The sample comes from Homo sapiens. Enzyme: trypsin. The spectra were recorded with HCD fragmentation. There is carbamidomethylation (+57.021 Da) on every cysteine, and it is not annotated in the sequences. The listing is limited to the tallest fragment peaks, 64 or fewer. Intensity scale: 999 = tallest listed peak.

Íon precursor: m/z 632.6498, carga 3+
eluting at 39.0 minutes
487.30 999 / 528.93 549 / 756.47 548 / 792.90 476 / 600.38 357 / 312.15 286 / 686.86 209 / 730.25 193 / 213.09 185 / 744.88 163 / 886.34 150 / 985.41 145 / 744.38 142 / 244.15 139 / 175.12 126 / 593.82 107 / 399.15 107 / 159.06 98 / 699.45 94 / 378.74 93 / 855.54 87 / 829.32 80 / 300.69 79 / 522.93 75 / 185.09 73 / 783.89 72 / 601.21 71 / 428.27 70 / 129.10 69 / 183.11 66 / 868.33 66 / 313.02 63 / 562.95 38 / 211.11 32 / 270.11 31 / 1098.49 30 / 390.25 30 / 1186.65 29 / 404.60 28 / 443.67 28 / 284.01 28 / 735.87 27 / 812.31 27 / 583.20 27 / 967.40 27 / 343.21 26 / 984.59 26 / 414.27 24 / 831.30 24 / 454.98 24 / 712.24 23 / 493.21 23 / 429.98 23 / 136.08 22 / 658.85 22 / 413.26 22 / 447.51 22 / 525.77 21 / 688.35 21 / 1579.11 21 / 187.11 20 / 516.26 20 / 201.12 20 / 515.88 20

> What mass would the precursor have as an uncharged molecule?
Applying (m/z − 1.00728) × 3 yields 1894.928 Da.

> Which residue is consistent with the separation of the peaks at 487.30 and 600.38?
The two peaks differ by 113.08; this matches leucine or isoleucine (L/I), residue mass 113.08.

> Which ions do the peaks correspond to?
y1: 175.12
y3: 390.25
y4: 487.30
y4 2+: 244.15
y5: 600.38
y5 2+: 300.69
y6: 699.45
y7: 756.47
y7 2+: 378.74
y8: 855.54
y8 2+: 428.27
y9: 984.59
y11: 1186.65
y11 2+: 593.82
y13 2+: 686.86
y14 2+: 744.38
y15 2+: 792.90
y15 3+: 528.93
b2: 211.11
b3: 312.15
y15-H2O 2+: 783.89
a2: 183.11
int PS: 185.09
int VT: 201.12
int PD: 213.09
int PDG: 270.11
int PDGE: 399.15
int PDGESD: 601.21
y14 2+ isotope: 744.88

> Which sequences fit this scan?
  (-17.03)-QVTPDGESDEVGVIPSKR [99%]